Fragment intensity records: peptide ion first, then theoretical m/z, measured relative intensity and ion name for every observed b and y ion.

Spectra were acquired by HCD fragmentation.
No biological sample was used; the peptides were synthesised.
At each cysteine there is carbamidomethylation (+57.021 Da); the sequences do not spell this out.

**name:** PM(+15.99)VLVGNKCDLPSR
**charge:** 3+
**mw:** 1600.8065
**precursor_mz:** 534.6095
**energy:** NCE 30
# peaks
[175.119, 21] y1
[245.095, 72] b2
[262.151, 9] y2
[344.164, 41] b3
[359.204, 65] y3
[374.176, 18] y6 2+
[438.224, 28] y7 2+
[457.248, 39] b4
[472.288, 58] y4
[495.245, 10] y8 2+
[508.257, 20] b9 2+
[523.756, 39] y9 2+
[556.316, 25] b5
[565.770, 22] b10 2+
[573.290, 42] y10 2+
[587.315, 62] y5
[613.338, 13] b6
[622.312, 6] b11 2+
[629.832, 64] y11 2+
[679.366, 100] y12 2+
[727.381, 15] b7
[747.345, 89] y6
[752.884, 42] y13 2+
[855.476, 7] b8
[875.440, 8] y7
[1046.505, 15] y9
[1145.573, 8] y10

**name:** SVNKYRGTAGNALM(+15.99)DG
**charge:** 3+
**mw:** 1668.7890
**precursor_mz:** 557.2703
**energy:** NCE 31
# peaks
[187.108, 17] b2
[191.066, 41] y2
[301.151, 8] b3
[338.102, 27] y3
[517.773, 10] b10 2+
[574.794, 40] b11 2+
[610.313, 100] b12 2+
[666.855, 39] b13 2+
[740.372, 14] b14 2+
[1034.538, 6] b10
[1219.618, 6] b12

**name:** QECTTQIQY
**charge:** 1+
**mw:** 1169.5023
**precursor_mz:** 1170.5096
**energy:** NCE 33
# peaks
[182.081, 6] y1
[258.108, 79] b2
[310.140, 40] y2
[418.139, 100] b3
[423.224, 12] y3
[519.187, 56] b4
[551.282, 7] y4
[620.234, 64] b5
[748.293, 72] b6
[861.377, 37] b7
[989.436, 7] b8

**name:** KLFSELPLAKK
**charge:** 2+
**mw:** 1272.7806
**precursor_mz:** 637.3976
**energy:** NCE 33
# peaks
[147.113, 19] y1
[242.186, 15] b2
[275.208, 21] y2
[346.245, 15] y3
[389.255, 11] b3
[408.237, 2] b7 2+
[459.329, 2] y4
[476.287, 3] b4
[516.808, 6] y9 2+
[556.382, 68] y5
[573.350, 7] y10 2+
[605.329, 7] b5
[669.466, 21] y6
[718.413, 28] b6
[798.508, 11] y7
[815.466, 5] b7
[885.540, 47] y8
[928.550, 11] b8
[999.587, 20] b9
[1032.609, 100] y9
[1127.682, 5] b10
[1145.693, 38] y10

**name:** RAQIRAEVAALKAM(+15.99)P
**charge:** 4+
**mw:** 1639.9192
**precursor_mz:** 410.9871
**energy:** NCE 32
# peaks
[116.071, 27] y1
[263.106, 3] y2
[313.198, 4] b5 2+
[334.143, 2] y3
[348.717, 3] b6 2+
[356.204, 1] b3
[356.209, 1] b10 3+
[413.238, 100] b7 2+
[460.281, 9] b13 3+
[462.238, 5] y4
[462.772, 41] b8 2+
[498.291, 38] b9 2+
[533.809, 25] b10 2+
[575.322, 6] y5
[590.352, 13] b11 2+
[646.359, 4] y6
[654.399, 6] b12 2+

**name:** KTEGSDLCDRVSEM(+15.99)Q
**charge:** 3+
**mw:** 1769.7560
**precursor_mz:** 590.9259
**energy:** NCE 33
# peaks
[147.076, 100] y1
[230.150, 9] b2
[252.127, 1] b5 2+
[294.112, 23] y2
[309.640, 1] b6 2+
[359.193, 6] b3
[366.182, 2] b7 2+
[416.214, 2] b4
[423.154, 1] y3
[503.246, 3] b5
[510.186, 2] y4
[581.761, 18] b10 2+
[618.273, 29] b6
[631.296, 11] b11 2+
[674.812, 20] b12 2+
[731.357, 13] b7
[739.333, 56] b13 2+
[765.356, 1] y6
[812.851, 14] b14 2+
[880.383, 2] y7
[891.388, 2] b8
[1006.415, 2] b9
[1040.414, 2] y8

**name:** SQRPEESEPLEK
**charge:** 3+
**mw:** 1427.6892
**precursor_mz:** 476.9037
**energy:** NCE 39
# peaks
[147.113, 36] y1
[186.603, 4] b3 2+
[216.098, 16] b2
[243.650, 18] y4 2+
[276.155, 53] y2
[299.651, 4] b5 2+
[364.172, 2] b6 2+
[372.199, 34] b3
[389.239, 30] y3
[407.688, 2] b7 2+
[486.292, 100] y4
[529.256, 2] y9 2+
[577.278, 1] b10 2+
[598.294, 40] b5
[607.307, 7] y10 2+
[615.335, 4] y5
[671.336, 3] y11 2+
[702.367, 13] y6
[727.337, 26] b6
[814.369, 13] b7
[831.409, 3] y7
[943.412, 9] b8
[960.452, 1] y8
[1057.505, 1] y9

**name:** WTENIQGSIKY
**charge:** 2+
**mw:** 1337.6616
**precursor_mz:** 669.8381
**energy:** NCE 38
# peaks
[182.081, 10] y1
[284.160, 1] y5 2+
[288.134, 22] b2
[310.176, 100] y2
[417.177, 5] b3
[423.260, 11] y3
[510.292, 10] y4
[531.220, 9] b4
[567.314, 35] y5
[644.304, 7] b5
[695.372, 15] y6
[808.456, 10] y7
[922.499, 12] y8
[1051.542, 13] y9
[1152.589, 13] y10

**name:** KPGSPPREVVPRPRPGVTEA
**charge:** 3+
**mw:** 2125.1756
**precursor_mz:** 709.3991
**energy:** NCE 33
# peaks
[226.155, 22] b2
[474.767, 11] b9 2+
[639.370, 81] y12 2+
[650.878, 15] b12 2+
[699.404, 20] b13 2+
[777.455, 12] b14 2+
[826.442, 27] y8
[849.458, 21] b8
[878.995, 23] y16 2+
[951.021, 35] y18 2+
[999.548, 100] y19 2+

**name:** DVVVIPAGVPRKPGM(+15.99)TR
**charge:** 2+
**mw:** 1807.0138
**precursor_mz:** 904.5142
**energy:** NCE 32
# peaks
[175.119, 23] y1
[215.103, 23] b2
[276.167, 5] y2
[314.171, 100] b3
[413.239, 70] b4
[479.766, 4] y8 2+
[526.324, 11] b5
[557.811, 3] y10 2+
[577.276, 7] y5
[641.856, 11] y12 2+
[698.398, 5] y13 2+
[747.932, 7] y14 2+
[797.466, 3] y15 2+
[847.001, 42] y16 2+
[850.503, 12] b9
[1103.657, 3] b11
[1231.752, 5] b12
[1282.705, 10] y12

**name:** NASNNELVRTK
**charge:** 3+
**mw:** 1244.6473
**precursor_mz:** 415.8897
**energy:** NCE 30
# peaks
[147.113, 16] y1
[186.087, 26] b2
[202.634, 10] y3 2+
[248.160, 11] y2
[252.169, 22] y4 2+
[273.119, 2] b3
[308.711, 24] y5 2+
[373.232, 11] y6 2+
[387.162, 3] b4
[404.262, 50] y3
[430.253, 30] y7 2+
[487.275, 46] y8 2+
[499.754, 2] b9 2+
[501.205, 5] b5
[503.330, 100] y4
[530.791, 94] y9 2+
[566.309, 37] y10 2+
[616.414, 72] y5
[630.248, 2] b6
[745.457, 28] y6
[859.500, 25] y7
[973.543, 3] y8

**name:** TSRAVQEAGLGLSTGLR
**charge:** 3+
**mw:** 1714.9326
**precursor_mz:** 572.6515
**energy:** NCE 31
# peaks
[175.119, 12] y1
[189.087, 1] b2
[258.150, 5] b5 2+
[322.180, 1] b6 2+
[345.224, 7] y3
[386.701, 8] b7 2+
[422.220, 6] b8 2+
[446.272, 13] y4
[450.730, 9] b9 2+
[507.272, 7] b10 2+
[515.294, 13] b5
[533.304, 60] y5
[535.783, 5] b11 2+
[643.352, 12] b6
[646.388, 25] y6
[686.383, 2] y14 2+
[703.410, 100] y7
[772.395, 18] b7
[816.494, 10] y8
[843.432, 11] b8
[873.515, 41] y9
[900.453, 59] b9
[944.552, 7] y10
[1013.537, 5] b10
[1070.559, 15] b11

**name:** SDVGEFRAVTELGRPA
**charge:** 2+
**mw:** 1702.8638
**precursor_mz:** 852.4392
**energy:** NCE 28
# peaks
[187.108, 7] y2
[203.066, 1] b2
[302.135, 1] b3
[359.156, 1] b4
[400.230, 1] y4
[488.199, 1] b5
[513.314, 7] y5
[608.844, 13] y11 2+
[642.357, 1] y6
[701.875, 1] y13 2+
[743.405, 3] y7
[751.410, 100] y14 2+
[759.389, 28] b14 2+
[791.368, 2] b7
[842.473, 1] y8
[913.510, 3] y9
[961.474, 1] b9
[1062.521, 1] b10
[1191.564, 5] b11
[1304.648, 1] b12
[1361.670, 1] b13

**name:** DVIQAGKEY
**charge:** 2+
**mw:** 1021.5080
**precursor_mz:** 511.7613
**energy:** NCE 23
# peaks
[182.081, 28] y1
[215.103, 66] b2
[311.124, 5] y2
[328.187, 34] b3
[348.172, 7] y6 2+
[356.703, 1] b7 2+
[404.714, 100] y7 2+
[439.219, 5] y3
[454.248, 2] y8 2+
[456.245, 15] b4
[496.240, 40] y4
[527.282, 18] b5
[567.277, 68] y5
[584.304, 4] b6
[695.336, 73] y6
[712.399, 6] b7
[808.420, 52] y7
[841.441, 36] b8